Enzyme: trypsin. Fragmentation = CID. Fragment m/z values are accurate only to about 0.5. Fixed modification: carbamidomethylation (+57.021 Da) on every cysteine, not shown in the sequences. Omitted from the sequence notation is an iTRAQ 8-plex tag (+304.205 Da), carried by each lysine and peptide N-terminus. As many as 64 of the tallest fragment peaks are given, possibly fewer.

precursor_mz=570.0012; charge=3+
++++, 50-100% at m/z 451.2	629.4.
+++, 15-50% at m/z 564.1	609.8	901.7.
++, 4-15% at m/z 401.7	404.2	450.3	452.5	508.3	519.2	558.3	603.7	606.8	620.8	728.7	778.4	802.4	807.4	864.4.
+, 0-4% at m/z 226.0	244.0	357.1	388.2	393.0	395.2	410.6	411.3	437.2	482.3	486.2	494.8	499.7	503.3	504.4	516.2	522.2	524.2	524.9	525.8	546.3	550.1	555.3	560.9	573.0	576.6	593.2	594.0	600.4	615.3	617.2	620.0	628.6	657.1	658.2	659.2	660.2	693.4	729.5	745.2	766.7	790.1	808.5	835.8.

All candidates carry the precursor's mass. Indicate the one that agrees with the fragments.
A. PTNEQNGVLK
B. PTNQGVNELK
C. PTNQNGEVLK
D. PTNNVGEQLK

The answer is PTNQGVNELK, option B.

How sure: 0.99
Fragment ions: b5++ at 401.7; y4++ at 404.2; y1+ at 451.2; b2+ at 503.3; b7++ at 508.3; y8++ at 603.7; b3+ at 617.2; b9-H2O++ or b9-NH3++ at 620.8; b9++ at 629.4; y3+ at 693.4; b4+ at 745.2; b5+ at 802.4; y4+ at 807.4; y4+ isotope at 808.5; b6+ at 901.7